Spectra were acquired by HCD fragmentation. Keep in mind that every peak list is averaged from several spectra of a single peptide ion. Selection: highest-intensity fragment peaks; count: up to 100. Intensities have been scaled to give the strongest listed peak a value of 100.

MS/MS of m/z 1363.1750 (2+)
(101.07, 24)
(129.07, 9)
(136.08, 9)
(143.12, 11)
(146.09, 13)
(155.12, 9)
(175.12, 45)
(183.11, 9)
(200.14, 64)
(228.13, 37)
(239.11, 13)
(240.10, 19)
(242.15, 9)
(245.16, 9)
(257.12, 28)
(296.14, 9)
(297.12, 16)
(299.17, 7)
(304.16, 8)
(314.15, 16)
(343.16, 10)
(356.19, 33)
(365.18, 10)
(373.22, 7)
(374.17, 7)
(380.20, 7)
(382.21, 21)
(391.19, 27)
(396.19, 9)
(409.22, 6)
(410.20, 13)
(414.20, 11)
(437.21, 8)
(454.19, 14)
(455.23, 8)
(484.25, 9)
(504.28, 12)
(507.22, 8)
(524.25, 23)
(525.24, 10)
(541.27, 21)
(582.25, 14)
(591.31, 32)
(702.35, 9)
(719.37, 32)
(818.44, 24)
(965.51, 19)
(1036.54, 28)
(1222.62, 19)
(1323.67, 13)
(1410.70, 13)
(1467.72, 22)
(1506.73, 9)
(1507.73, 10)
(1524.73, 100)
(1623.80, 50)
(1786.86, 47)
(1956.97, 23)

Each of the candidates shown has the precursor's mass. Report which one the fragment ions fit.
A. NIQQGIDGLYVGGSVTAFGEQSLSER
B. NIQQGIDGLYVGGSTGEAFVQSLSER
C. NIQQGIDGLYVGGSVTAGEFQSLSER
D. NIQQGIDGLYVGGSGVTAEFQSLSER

Answer: B

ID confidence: 99%
Fragment assignments:
Imm-Q	101.07
Imm-Y	136.08
y1	175.12
a2	200.14
b2	228.13
internal-IQ	242.15
internal-QQ	257.12
internal-QGI	299.17
y2	304.16
internal-QQG	314.15
internal-GIDG	343.16
b3	356.19
y3-NH3	374.17
y3	391.19
internal-QGID	414.20
b4	484.25
y4	504.28
b5-NH3	524.25
b5	541.27
y5	591.31
y6-NH3	702.35
y6	719.37
y7	818.44
y8	965.51
y9	1036.54
y11	1222.62
y13	1410.70
y14	1467.72
y15-H2O	1506.73
y15-H2O iso1	1507.73
y15	1524.73
y16	1623.80
y17	1786.86
y19	1956.97